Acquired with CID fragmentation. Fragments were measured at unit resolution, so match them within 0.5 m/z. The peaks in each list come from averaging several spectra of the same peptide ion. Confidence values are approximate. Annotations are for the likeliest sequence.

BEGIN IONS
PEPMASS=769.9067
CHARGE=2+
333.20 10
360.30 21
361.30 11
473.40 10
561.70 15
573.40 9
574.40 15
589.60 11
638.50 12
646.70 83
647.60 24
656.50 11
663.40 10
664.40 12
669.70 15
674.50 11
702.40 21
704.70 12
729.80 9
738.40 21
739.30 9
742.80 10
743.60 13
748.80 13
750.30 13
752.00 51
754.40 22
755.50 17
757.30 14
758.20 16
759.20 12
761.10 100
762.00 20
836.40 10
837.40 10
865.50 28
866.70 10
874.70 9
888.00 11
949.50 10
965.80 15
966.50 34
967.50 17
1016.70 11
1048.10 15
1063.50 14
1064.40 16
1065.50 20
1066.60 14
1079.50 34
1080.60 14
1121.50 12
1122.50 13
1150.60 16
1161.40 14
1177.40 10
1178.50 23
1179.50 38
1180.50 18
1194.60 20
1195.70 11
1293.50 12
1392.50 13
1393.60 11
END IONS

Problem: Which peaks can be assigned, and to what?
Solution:
360.30  y3
473.40  y4
573.40  b6
574.40  y5
702.40  y6
761.10  parent-H2O(2+)
865.50  y7
949.50  y8-NH3
966.50  y8
967.50  y8 iso1
1079.50  y9
1080.60  y9 iso1
1179.50  b11
1180.50  b11 iso1
1194.60  y10
1195.70  y10 iso1
1293.50  b12
1392.50  b13
1393.60  b13 iso1

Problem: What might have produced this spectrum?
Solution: SSGLDLTYQTLNVK
Posterior probability: 0.99

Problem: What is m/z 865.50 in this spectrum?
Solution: The m/z 865.50 peak is y7, meaning the last 7 residues (YQTLNVK), charge 1+.

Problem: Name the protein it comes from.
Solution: Cyclic di-GMP-binding protein (bcsB, P37652), residues 197 to 210.

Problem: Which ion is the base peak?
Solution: The annotation at m/z 761.10 is parent-H2O(2+), which stands for the whole peptide after loss of water.